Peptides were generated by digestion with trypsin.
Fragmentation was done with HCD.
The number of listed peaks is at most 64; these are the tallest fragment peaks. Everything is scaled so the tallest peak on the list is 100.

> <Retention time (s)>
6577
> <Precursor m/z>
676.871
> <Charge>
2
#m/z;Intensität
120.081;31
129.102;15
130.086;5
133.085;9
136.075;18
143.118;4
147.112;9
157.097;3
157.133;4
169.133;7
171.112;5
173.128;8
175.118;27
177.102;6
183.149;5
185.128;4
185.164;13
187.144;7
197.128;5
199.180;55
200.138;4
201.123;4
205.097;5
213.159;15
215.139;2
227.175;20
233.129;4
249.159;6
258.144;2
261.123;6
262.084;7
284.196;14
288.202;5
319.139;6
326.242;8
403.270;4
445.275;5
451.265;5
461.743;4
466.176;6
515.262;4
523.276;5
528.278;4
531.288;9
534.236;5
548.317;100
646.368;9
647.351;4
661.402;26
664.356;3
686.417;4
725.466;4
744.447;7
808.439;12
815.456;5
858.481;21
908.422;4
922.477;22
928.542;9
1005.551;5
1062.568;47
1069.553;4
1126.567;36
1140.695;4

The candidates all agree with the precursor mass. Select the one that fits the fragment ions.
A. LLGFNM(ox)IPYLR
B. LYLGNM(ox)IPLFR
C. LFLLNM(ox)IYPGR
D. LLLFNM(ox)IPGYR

LLGFNM(ox)IPYLR, candidate A.

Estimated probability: 99%
Matched peaks:
- 175.118: y1
- 288.202: y2
- 451.265: y3
- 548.317: y4
- 661.402: y5
- 808.439: y6
- 922.477: y7
- 461.743: y7²⁺
- 1069.553: y8
- 1126.567: y9
- 227.175: b2
- 284.196: b3
- 531.288: y4-NH3
- 858.481: y7-CH4SO
- 1005.551: y8-CH4SO
- 1062.568: y9-CH4SO
- 528.278: b5-NH3
- 199.180: a2
- 143.118: int. LG-CO
- 171.112: int. LG
- 177.102: int. GF-CO
- 205.097: int. GF
- 233.129: int. PY-CO
- 261.123: int. PY
- 262.084: int. NM(ox)
- 319.139: int. GFN
- 466.176: int. GFNM(ox)
- 120.081: immonium F
- 136.075: immonium Y